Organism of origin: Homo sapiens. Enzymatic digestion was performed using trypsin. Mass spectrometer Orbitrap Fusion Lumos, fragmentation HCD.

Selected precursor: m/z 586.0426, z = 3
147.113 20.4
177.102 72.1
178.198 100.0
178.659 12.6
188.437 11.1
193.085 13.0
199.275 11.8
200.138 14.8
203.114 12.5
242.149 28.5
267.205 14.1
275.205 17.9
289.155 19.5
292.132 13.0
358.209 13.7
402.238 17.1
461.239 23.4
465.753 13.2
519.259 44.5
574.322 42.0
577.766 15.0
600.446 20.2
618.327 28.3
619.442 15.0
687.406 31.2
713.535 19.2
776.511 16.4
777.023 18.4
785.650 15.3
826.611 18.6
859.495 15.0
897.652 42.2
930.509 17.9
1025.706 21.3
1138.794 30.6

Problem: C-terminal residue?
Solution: The residue is lysine (K).

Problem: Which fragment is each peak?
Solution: a1 at 177.102, b4 at 519.259, y8 at 897.652, y10 at 1138.794, int. LQ at 242.149, b5 at 618.327, y9 at 1025.706, y1 at 147.113, y5 at 600.446, y6 at 713.535, y7 at 826.611, y2 at 275.205, b8 at 930.509, y14²⁺ at 776.511, y11²⁺ at 619.442, b2 at 292.132

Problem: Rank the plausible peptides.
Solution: [Carbamidomethyl]-FSNLVLQALLVLLKK
Estimated confidence: 85%
Close rivals: something else (prob. 15%)

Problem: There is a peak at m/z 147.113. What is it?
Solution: The ion observed at m/z 147.113 is y1. It represents the last residue (K), charge 1+.

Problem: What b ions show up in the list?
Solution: b2, b4, b5 and b8.